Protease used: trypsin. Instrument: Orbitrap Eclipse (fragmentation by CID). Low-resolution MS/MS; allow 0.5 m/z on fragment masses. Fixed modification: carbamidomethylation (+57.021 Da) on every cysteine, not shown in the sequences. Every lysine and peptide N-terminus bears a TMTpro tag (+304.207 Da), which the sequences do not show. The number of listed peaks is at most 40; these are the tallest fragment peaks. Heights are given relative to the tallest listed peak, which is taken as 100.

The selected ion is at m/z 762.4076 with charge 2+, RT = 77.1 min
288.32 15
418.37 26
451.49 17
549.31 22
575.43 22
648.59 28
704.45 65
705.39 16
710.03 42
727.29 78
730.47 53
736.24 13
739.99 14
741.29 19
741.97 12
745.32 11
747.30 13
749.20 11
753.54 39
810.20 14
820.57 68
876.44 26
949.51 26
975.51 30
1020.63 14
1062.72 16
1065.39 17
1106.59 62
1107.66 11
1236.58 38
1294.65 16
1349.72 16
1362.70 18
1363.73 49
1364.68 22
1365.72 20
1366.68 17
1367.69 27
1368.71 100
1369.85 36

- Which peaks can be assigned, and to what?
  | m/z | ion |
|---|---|
| 288.32 | y2 |
| 575.43 | y5 |
| 704.45 | y6 |
| 876.44 | y8 |
| 975.51 | y9 |
| 1106.59 | y10 |
| 418.37 | b1 |
| 549.31 | b2 |
| 648.59 | b3 |
| 820.57 | b5 |
| 949.51 | b6 |
| 1020.63 | b7 |
| 1107.66 | b8 |
| 1236.58 | b9 |
| 1349.72 | b10 |
| 753.54 | parent-H2O^2 |
| 705.39 | y6 isotope |

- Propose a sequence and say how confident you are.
  1. LMVGDEASELR - 0.99

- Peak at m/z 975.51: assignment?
  The identity of the m/z 975.51 peak is y9: the last 9 residues (VGDEASELR), charge 1+.

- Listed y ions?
  y2, y5, y6, y8, y9 and y10.